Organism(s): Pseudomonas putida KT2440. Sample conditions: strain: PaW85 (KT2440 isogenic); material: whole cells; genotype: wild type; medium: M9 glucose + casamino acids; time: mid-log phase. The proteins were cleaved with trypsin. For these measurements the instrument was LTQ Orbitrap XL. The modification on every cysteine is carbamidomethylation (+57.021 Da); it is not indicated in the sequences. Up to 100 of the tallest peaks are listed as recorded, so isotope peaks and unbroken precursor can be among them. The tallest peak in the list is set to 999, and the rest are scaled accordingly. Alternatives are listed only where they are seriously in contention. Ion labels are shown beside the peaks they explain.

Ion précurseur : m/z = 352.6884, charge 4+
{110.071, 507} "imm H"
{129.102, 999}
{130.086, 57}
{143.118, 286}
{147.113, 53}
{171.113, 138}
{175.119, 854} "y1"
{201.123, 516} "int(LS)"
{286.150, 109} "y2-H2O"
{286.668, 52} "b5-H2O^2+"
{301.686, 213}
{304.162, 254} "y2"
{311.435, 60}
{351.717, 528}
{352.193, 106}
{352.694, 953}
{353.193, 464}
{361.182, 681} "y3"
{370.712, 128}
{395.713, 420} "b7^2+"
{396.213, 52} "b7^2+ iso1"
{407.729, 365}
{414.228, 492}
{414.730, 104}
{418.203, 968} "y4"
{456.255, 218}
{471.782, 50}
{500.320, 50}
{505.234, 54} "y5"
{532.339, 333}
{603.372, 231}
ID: LNHKPAELSGGER
Probability: 0.99
Share of listed intensity explained: 43%
Cleavages seen: 6 of 12
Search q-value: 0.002
Protein: Lipoprotein-releasing system ATP-binding protein LolD (lolD, Q88KY4)
Position in protein: 140-152
Species: Pseudomonas putida
Precursor neutral mass: 1406.724 Da